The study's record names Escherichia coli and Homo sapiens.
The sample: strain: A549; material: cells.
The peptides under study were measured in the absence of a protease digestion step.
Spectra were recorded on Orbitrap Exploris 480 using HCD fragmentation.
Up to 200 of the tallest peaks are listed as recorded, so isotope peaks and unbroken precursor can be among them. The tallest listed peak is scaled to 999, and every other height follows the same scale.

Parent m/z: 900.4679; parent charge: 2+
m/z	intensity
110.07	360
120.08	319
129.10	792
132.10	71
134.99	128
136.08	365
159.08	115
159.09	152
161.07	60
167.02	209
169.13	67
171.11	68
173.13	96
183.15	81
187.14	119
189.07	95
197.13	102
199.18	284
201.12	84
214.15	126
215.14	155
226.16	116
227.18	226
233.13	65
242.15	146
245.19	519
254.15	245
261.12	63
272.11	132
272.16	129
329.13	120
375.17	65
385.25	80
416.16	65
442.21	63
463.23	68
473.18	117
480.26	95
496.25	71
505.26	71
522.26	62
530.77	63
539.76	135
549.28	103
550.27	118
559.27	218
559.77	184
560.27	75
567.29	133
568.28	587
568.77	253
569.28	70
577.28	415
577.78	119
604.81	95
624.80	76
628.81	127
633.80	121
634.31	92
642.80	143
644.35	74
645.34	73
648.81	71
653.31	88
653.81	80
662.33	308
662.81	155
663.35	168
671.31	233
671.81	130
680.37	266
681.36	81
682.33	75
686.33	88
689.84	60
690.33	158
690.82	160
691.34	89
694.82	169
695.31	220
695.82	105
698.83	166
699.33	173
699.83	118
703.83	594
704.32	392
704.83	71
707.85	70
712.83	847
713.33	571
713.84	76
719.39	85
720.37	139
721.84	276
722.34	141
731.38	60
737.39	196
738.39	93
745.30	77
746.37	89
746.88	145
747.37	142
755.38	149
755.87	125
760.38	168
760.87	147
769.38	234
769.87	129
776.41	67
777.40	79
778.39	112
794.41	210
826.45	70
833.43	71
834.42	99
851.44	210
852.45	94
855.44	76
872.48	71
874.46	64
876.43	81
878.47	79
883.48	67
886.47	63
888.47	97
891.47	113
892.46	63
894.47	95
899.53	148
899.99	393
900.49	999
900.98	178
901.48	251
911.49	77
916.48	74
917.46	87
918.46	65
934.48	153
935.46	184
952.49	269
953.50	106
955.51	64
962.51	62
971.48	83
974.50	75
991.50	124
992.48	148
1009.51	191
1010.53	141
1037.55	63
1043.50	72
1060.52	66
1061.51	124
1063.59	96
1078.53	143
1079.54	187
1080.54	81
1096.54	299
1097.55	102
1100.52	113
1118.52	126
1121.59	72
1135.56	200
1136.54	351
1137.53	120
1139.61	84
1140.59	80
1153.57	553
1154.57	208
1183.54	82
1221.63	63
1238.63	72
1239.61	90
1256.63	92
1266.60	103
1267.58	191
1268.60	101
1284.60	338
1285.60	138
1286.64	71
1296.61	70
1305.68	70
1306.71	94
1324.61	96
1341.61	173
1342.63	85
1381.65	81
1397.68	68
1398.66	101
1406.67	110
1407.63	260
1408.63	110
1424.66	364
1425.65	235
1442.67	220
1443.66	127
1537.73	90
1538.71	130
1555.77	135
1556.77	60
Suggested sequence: QLTHSLGGGTGSGMGTLLI (prob. 50%); or QLTHSLGGGTGSGMGTLLL (prob. 50%)
Mass alone cannot separate the I and L versions.
Precursor neutral mass: 1798.921 Da
Assigned peaks (top candidate): 110.07: immonium H, 132.10: y1, 159.08: int GT, 161.07: int GM-CO, 171.11: int LG, 173.13: int SL-CO, 187.14: int LT-CO, 189.07: int GM, 197.13: int LT-H2O, 201.12: int SL, 214.15: a2, 215.14: int LT, 227.18: y2-H2O, 242.15: b2, 245.19: y2, 254.15: int GTL-H2O, 272.16: int GTL, 385.25: int GTLL, 463.23: b4-NH3, 480.26: b4, 496.25: b11-H2O^2, 505.26: b11^2, 539.76: b12-H2O^2, 549.28: b5-H2O, 550.27: b5-NH3, 567.29: b5, 568.28: b13-H2O^2, 577.28: b13^2, 577.78: b13^2 13C, 633.80: b14-H2O^2, 642.80: b14^2, 662.81: b15-NH3^2, 663.35: b6-NH3, 671.31: b15^2, 671.81: b15^2 13C, 680.37: b6, 712.83: b16-H2O^2, 713.33: b16-H2O^2 13C, 719.39: b7-H2O, 720.37: b7-NH3, 721.84: b16^2, 722.34: b16^2 13C, 737.39: b7, 769.38: b17-H2O^2, 776.41: b8-H2O, 777.40: b8-NH3, 778.39: b17^2, 794.41: b8, 833.43: b9-H2O, 834.42: b9-NH3, 851.44: b9, 852.45: b9 13C, 891.47: precursor-H2O^2, 934.48: b10-H2O, 935.46: b10-NH3, 952.49: b10, 991.50: b11-H2O, 992.48: b11-NH3, 1009.51: b11, 1078.53: b12-H2O, 1079.54: b12-H2O 13C, 1080.54: b12-H2O 13C2, 1096.54: b12, 1097.55: b12 13C, 1135.56: b13-H2O, 1136.54: b13-NH3, 1153.57: b13, 1154.57: b13 13C, 1266.60: b14-H2O, 1267.58: b14-NH3, 1284.60: b14, 1285.60: b14 13C, 1324.61: b15-NH3, 1341.61: b15, 1342.63: b15 13C, 1424.66: b16-H2O, 1425.65: b16-H2O 13C, 1442.67: b16, 1537.73: b17-H2O, 1538.71: b17-NH3, 1555.77: b17, 1556.77: b17 13C